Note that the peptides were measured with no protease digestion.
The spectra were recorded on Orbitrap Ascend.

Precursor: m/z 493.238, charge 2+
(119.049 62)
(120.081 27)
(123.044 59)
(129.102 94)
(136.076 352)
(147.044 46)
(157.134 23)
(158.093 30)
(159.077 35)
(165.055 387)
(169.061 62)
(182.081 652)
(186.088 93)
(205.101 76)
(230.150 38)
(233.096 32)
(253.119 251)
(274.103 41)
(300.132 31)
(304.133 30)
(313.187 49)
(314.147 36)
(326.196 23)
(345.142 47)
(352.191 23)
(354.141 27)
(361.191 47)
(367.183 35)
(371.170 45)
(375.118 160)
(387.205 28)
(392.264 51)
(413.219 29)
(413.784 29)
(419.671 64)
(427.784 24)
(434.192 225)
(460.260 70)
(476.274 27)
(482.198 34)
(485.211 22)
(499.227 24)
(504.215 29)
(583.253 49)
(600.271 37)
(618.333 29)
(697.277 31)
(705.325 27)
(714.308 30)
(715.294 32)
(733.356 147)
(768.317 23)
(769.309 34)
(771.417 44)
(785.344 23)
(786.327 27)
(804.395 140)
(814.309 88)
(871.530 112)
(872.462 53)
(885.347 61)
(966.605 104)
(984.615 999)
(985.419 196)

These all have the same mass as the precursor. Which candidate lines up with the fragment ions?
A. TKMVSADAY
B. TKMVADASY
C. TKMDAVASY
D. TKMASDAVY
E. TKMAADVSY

TKMVSADAY, candidate A.

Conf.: 0.99
Annotated peaks: 136.08 is Y immonium | 182.08 is y1 | 230.15 is b2 | 253.12 is y2 | 274.10 is int. SAD | 345.14 is int. SADA | 361.19 is b3 | 367.18 is b7++ | 460.26 is b4 | 618.33 is b6 | 733.36 is b7 | 804.40 is b8
Probable second peptide in the scan: GQNAQTMAY (2+), giving 186.09 is b2 | 300.13 is b3 | 371.17 is b4 | 485.21 is y4 | 499.23 is b5 | 600.27 is b6